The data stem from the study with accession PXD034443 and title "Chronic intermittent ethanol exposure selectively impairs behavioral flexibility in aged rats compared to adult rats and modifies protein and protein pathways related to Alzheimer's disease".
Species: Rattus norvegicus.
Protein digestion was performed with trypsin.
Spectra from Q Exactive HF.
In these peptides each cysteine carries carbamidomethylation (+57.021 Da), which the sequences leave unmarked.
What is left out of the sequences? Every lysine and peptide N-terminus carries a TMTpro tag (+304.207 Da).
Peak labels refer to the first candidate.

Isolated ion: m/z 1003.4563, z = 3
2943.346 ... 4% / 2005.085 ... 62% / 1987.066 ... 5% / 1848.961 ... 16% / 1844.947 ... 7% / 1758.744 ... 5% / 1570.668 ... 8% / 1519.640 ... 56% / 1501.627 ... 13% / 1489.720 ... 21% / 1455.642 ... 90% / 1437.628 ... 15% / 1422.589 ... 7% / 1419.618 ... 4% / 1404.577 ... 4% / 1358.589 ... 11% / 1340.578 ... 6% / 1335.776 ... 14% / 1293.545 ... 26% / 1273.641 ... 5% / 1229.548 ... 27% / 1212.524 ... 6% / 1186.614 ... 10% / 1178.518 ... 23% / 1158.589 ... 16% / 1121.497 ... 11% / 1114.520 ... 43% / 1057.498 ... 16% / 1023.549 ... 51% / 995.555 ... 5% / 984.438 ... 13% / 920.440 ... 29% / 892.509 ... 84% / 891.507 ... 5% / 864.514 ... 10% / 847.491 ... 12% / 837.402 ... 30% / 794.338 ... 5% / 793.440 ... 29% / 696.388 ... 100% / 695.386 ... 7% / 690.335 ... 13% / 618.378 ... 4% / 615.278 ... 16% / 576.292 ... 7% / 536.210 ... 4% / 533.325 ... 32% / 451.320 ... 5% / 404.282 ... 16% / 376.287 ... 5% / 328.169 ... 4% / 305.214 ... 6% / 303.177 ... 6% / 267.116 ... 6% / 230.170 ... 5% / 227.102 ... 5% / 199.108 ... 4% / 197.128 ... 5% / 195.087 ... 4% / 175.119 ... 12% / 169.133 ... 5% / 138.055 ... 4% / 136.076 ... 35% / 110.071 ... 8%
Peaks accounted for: 110.07 -> imm(H) | 136.08 -> imm(Y) | 169.13 -> int PV-CO | 175.12 -> y1 | 195.09 -> int GH | 197.13 -> int PV | 199.11 -> int PE-CO | 227.10 -> int PE | 303.18 -> y2 | 305.21 -> tag ion | 328.17 -> int PVM | 376.29 -> a1 | 404.28 -> b1 | 533.33 -> b2 | 536.21 -> int PEN[Deamidated]GH | 576.29 -> y4 | 690.34 -> y5 | 696.39 -> b3 | 793.44 -> b4 | 837.40 -> y6 | 864.51 -> a5 | 892.51 -> b5 | 920.44 -> y7-CH4SO | 984.44 -> y7 | 995.56 -> a6 | 1023.55 -> b6 | 1057.50 -> y8-CH4SO | 1114.52 -> y9-CH4SO | 1121.50 -> y8 | 1178.52 -> y9 | 1186.61 -> b7 | 1229.55 -> y10-CH4SO | 1273.64 -> b8 | 1293.55 -> y10 | 1358.59 -> y11-CH4SO | 1404.58 -> y11-H2O | 1422.59 -> y11 | 1455.64 -> y12-CH4SO | 1489.72 -> b10 | 1501.63 -> y12-H2O | 1519.64 -> y12 | 1570.67 -> y13-CH4SO | 1758.74 -> y15-CH4SO
Top candidate: VEYPVMYSTDPEN[Deamidated]GHM[Oxidation]FNCIQR
Match confidence: almost certain
Runners-up: none close
Mods: deamidation on N13 and oxidation on M16 | Formula: C124[13C]7H195N31[15N]2O42S3 | Calculated mass: 3007.3475 Da | Precursor error: -0.1 ppm | Intensity explained: 80% | Bond coverage: 19 of 21 | From protein: Microsomal glutathione S-transferase 3 (Mgst3, D4ADS4) | Location: 107-128 | Species: Rattus norvegicus | Neutral mass: 3007.347 Da